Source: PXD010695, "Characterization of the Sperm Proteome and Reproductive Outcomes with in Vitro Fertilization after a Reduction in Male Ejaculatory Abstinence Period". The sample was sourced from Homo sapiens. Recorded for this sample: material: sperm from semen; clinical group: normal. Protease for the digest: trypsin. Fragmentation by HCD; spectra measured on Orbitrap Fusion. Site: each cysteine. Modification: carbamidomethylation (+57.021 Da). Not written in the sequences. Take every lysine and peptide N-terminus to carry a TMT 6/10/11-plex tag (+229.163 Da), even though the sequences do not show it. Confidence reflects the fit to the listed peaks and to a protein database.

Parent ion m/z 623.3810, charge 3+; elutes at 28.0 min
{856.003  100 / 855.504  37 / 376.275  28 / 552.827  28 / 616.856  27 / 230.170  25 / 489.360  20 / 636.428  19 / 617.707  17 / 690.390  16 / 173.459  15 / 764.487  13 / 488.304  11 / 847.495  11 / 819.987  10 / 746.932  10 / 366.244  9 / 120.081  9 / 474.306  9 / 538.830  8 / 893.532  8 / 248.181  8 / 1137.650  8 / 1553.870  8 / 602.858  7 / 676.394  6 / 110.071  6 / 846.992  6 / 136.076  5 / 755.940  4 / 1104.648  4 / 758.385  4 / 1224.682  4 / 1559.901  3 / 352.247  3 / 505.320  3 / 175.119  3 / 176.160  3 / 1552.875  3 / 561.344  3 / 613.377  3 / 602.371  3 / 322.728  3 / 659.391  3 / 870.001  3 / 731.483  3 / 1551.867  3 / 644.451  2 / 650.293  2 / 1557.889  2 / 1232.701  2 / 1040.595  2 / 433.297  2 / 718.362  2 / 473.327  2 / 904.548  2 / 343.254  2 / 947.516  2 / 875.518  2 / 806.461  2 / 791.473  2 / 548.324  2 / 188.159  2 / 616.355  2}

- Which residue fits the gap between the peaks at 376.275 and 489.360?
  With a residue mass of 113.084, leucine or isoleucine (L/I) matches the gap of 113.085.

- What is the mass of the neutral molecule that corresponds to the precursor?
  1867.121 Da [(m/z − 1.00728) × 3].

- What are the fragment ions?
  376.275  y1
489.360  y2
636.428  y3
764.487  y4
893.532  y5
1040.595  y6
1137.650  y7
1224.682  y8
791.473  y9(2+)
644.451  b2
322.728  b2(2+)
731.483  b3
366.244  b3(2+)
488.304  b5(2+)
1104.648  b6
552.827  b6(2+)
1232.701  b7
616.856  b7(2+)
690.390  b8(2+)
746.932  b9(2+)
875.518  y5-H2O
617.707  parent-NH3(3+)
120.081  imm F
230.170  whole tag

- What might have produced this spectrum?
    GKSPFEQFLK, probability 99%